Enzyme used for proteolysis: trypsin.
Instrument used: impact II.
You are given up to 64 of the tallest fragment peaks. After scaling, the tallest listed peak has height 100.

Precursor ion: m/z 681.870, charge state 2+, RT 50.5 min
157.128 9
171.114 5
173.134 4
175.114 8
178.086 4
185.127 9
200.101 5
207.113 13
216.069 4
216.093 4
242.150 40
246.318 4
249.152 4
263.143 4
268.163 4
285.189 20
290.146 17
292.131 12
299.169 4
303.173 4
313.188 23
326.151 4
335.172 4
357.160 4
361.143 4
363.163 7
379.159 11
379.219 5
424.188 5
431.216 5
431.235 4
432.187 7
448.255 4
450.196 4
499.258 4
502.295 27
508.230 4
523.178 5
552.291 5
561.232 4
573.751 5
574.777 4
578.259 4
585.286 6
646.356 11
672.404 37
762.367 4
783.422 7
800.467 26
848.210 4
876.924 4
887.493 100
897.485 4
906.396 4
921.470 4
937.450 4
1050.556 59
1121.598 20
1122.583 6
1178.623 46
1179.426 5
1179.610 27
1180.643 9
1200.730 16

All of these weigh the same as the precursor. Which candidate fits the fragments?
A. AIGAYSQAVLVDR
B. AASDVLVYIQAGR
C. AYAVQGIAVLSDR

Answer: A
Matched b and y ion counts: 13 for A, 3 for B and 2 for C.

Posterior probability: 99%
Assigned peaks: y2 at 290.146 | y4 at 502.295 | y6 at 672.404 | y7 at 800.467 | y8 at 887.493 | y9 at 1050.556 | y10 at 1121.598 | y11 at 1178.623 | y12++ at 646.356 | b2 at 185.127 | b3 at 242.150 | b4 at 313.188 | b8 at 762.367 | y7-NH3 at 783.422 | y10-H2O++ at 552.291 | int(IG) at 171.114 | int(QA) at 200.101 | int(GAY) at 292.131 | int(QAV) at 299.169 | int(YSQ) at 379.159 | int(AYSQ) at 450.196